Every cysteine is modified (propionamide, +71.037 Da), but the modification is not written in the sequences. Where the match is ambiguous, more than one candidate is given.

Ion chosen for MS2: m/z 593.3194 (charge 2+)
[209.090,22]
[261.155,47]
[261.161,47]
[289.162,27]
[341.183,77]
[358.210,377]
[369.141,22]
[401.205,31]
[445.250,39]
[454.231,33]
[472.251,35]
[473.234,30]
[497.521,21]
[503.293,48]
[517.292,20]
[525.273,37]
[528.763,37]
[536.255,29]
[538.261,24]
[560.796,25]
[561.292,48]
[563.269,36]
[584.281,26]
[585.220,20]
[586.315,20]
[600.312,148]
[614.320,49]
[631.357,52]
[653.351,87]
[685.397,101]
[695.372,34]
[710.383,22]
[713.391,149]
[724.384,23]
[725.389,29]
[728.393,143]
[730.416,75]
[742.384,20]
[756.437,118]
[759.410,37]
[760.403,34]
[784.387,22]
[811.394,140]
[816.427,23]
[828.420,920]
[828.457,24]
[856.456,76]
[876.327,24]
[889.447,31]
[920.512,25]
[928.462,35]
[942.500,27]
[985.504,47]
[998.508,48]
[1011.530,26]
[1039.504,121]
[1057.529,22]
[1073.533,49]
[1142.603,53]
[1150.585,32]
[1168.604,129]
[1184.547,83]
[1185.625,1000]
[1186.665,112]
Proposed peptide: RDVTQLDPNK, 99%
Monoisotopic mass: 1184.6149 Da
Intensity explained: 60%
Bonds covered: 6 of 9
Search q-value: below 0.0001
Species: Homo sapiens
Matched peaks:
[209.090,22] (none)
[261.155,47] (y2)
[261.161,47] (none)
[289.162,27] (none)
[341.183,77] (y3-17)
[358.210,377] (y3)
[369.141,22] (none)
[401.205,31] (none)
[445.250,39] (none)
[454.231,33] (b8-18(2+))
[472.251,35] (b4)
[473.234,30] (y4)
[497.521,21] (none)
[503.293,48] (none)
[517.292,20] (none)
[525.273,37] (none)
[528.763,37] (none)
[536.255,29] (none)
[538.261,24] (none)
[560.796,25] (none)
[561.292,48] (none)
[563.269,36] (none)
[584.281,26] (none)
[585.220,20] (none)
[586.315,20] (y5)
[600.312,148] (b5)
[614.320,49] (none)
[631.357,52] (none)
[653.351,87] (none)
[685.397,101] (a6)
[695.372,34] (b6-18)
[710.383,22] (none)
[713.391,149] (b6)
[724.384,23] (none)
[725.389,29] (none)
[728.393,143] (none)
[730.416,75] (none)
[742.384,20] (none)
[756.437,118] (none)
[759.410,37] (none)
[760.403,34] (none)
[784.387,22] (none)
[811.394,140] (b7-17)
[816.427,23] (none)
[828.420,920] (b7)
[828.457,24] (none)
[856.456,76] (none)
[876.327,24] (none)
[889.447,31] (none)
[920.512,25] (none)
[928.462,35] (none)
[942.500,27] (none)
[985.504,47] (none)
[998.508,48] (none)
[1011.530,26] (none)
[1039.504,121] (b9)
[1057.529,22] (none)
[1073.533,49] (none)
[1142.603,53] (none)
[1150.585,32] (none)
[1168.604,129] (none)
[1184.547,83] (none)
[1185.625,1000] (parent)
[1186.665,112] (none)

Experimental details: The sample was prepared from Homo sapiens. Recorded for this sample: material: cerebral cortex; clinical group: Alzheimer disease; extract: sarkosyl-insoluble fraction. The proteins underwent trypsin digestion. Source instrument: timsTOF Pro.